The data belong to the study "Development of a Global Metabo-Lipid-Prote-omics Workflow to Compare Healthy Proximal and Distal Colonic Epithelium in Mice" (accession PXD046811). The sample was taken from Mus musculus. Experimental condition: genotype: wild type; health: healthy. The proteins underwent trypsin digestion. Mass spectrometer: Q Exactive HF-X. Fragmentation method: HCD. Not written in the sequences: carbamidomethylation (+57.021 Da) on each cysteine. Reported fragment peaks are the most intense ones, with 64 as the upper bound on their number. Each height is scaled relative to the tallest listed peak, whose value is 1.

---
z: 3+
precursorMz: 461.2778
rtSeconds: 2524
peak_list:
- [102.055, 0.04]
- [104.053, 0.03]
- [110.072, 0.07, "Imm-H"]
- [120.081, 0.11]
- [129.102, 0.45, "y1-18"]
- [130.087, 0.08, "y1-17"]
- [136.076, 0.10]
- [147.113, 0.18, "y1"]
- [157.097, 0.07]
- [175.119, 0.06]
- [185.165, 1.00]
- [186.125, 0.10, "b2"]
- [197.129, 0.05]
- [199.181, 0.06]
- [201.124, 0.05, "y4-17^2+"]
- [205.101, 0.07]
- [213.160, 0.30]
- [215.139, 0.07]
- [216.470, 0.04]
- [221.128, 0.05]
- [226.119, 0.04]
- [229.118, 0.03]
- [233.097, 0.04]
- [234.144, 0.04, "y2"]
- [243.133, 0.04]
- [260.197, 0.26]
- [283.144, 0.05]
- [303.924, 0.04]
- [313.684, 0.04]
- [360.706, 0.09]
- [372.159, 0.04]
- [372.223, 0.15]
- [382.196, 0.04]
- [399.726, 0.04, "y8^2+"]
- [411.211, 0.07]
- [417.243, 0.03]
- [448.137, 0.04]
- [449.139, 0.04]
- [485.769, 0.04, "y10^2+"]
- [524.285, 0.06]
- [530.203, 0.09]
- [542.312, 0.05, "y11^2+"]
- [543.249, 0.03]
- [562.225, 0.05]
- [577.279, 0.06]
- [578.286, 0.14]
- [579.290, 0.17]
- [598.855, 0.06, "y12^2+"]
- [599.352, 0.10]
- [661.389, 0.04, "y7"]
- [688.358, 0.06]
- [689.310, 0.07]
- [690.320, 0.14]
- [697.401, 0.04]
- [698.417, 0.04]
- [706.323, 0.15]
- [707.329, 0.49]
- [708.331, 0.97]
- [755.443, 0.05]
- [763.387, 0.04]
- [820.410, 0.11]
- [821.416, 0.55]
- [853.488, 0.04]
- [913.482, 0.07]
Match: GKLLTAHTAAALSK
Estimated probability: 90%
Mass error: +1.9 ppm
Bonds covered: 7 of 13
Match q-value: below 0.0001
Precursor neutral mass: 1380.812 Da